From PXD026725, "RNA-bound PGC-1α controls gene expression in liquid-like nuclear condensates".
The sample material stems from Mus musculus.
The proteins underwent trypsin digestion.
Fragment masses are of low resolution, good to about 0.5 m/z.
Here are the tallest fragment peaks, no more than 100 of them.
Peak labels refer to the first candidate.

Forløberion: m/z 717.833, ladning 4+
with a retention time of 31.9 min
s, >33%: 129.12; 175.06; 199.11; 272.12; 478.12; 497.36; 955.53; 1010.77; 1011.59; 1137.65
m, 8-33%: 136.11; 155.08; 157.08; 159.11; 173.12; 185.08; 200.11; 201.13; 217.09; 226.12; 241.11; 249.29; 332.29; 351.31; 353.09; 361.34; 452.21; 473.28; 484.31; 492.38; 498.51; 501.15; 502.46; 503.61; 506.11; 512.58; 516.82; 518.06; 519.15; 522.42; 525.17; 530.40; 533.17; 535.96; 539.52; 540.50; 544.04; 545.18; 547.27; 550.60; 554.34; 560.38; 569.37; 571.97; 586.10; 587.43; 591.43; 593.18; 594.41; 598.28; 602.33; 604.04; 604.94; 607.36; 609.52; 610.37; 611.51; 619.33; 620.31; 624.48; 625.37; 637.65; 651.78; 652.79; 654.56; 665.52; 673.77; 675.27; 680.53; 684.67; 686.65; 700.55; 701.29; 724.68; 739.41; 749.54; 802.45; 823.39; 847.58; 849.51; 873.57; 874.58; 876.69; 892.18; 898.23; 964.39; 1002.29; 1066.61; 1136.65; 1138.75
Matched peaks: y1 +R 175.06, y2 +P 272.12, y4 +PK 497.36, y6 +EL 739.41, y8 +SE 955.53, y18^2 1010.77, y1-18 157.08, y9-18 1066.61, a2 159.11, b16^2 or b8 849.51
Sequence: VSDSESEDPPRPQASDSESEELPKPR
Conf.: 99%
Calculated monoisotopic mass: 2867.3057 Da
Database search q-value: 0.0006
From protein: Protein IWS1 homolog (Iws1, Q8C1D8)
Protein's organism: Mus musculus
Precursor neutral mass: 2867.303 Da
Residues whose order the peaks leave open: V1-D8, P9-E18, S19-E20, E21-L22, P23-K24